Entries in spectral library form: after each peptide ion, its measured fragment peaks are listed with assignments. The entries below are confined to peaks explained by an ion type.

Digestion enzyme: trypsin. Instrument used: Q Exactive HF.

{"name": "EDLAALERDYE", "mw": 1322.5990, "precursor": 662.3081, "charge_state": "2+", "data": {"245.077": [999, "b2"], "895.409": [704, "y7"], "136.076": [609, "imm(Y)"], "824.387": [605, "y6"], "966.454": [467, "y8"], "340.152": [401, "b3-H2O"], "227.066": [359, "b2-H2O"], "711.297": [288, "y5"], "217.081": [256, "a2"], "358.162": [255, "b3"], "582.253": [187, "y4"], "185.128": [175, "LA internal"], "411.187": [167, "b4-H2O"], "243.132": [155, "LE internal"]}}
Confidence: high, 99%